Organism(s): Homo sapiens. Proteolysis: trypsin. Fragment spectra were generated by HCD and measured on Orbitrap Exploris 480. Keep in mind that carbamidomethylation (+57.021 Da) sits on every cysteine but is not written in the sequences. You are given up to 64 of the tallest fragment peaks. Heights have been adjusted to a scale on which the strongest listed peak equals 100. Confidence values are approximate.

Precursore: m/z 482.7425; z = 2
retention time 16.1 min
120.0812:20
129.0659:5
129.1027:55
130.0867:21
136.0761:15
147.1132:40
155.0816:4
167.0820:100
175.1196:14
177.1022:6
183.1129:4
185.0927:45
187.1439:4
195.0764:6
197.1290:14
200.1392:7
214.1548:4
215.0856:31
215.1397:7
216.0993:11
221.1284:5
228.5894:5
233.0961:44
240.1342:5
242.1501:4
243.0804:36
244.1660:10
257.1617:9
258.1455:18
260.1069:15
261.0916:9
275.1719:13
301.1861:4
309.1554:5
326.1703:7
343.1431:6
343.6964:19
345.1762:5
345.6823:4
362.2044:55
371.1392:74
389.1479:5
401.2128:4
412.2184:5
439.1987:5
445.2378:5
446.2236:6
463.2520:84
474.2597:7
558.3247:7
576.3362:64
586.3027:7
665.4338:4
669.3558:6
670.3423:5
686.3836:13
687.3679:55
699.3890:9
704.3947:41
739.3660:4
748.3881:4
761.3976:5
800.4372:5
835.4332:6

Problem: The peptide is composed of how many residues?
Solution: It contains 8 residues.

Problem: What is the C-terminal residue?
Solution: Lysine (K)

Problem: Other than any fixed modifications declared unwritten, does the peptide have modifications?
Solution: No modification to report.

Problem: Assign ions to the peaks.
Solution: 147.1132 is y1 +K, 275.1719 is y2 +Q, 362.2044 is y3 +S, 463.2520 is y4 +T, 576.3362 is y5 +L, 704.3947 is y6 +Q, 835.4332 is y7 +M, 261.0916 is b2 +EM, 389.1479 is b3 +Q, 129.1027 is y1-H2O, 130.0867 is y1-NH3, 257.1617 is y2-H2O, 258.1455 is y2-NH3, 345.1762 is y3-NH3, 445.2378 is y4-H2O, 446.2236 is y4-NH3, 558.3247 is y5-H2O, 686.3836 is y6-H2O, 687.3679 is y6-NH3, 343.6964 is y6-H2O^2+, 243.0804 is b2-H2O, 371.1392 is b3-H2O, 233.0961 is a2, 187.1439 is int(LT-CO), 197.1290 is int(LT-H2O), 214.1548 is int(QL-CO), 215.1397 is int(LT), 216.0993 is int(SQ), 242.1501 is int(QL), 260.1069 is int(MQ)

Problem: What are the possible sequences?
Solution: EMQLTSQK [0.99]